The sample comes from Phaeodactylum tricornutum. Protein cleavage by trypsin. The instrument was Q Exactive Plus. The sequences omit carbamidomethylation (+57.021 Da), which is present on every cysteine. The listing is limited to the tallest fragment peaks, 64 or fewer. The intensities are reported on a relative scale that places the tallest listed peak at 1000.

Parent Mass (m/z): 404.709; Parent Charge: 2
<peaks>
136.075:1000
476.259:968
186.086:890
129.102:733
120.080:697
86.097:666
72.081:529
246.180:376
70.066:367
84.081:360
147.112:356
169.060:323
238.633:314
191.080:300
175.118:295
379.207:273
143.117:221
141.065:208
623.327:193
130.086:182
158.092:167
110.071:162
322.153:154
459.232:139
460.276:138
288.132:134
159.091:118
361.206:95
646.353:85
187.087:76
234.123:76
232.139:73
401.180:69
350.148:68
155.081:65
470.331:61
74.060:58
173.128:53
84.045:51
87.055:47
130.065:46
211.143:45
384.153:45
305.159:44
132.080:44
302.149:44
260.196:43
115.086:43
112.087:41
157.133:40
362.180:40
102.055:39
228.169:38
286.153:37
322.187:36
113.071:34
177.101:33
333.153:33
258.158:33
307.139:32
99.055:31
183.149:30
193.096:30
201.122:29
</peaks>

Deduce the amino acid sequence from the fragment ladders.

A neutral mass of 807.403 Da follows from the precursor at m/z 404.709 with charge 2+.

The y series is read from the C-terminus and starts from water plus a proton (19.018):
y1 175.118: +156.100 = R
y2 322.187: +147.069 = F
y3 379.207: +57.020 = G
y4 476.259: +97.052 = P
y5 623.327: +147.068 = F
MH+ minus the last y ion: 185.08 = possibly A + N, or G + Q (order not shown)

From a start of one proton (1.007), the b ions read from the N-terminal end:
b2 186.086: +185.079 = possibly A + N, or G + Q (order not shown)
b3 333.153: +147.067 = F

These singly charged ions give only part of the sequence: [185.079]FPGFR.

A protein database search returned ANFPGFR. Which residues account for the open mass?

185.079 Da is AN, whose residues add up to 185.080.
The peptide's calculated mass is 807.403 Da.

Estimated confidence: 99%
Peaks accounted for: {"70.066": "Imm-P", "87.055": "Imm-N", "112.087": "Imm-R-NH3", "120.080": "Imm-F", "158.092": "a2+", "169.060": "b2-NH3+", "175.118": "y1+", "186.086": "b2+", "187.087": "b2+ iso1", "238.633": "y4++", "302.149": "internal FPG", "305.159": "a3+", "322.187": "y2+", "333.153": "b3+", "362.180": "y3-NH3+", "379.207": "y3+", "459.232": "y4-NH3+", "476.259": "y4+", "623.327": "y5+"}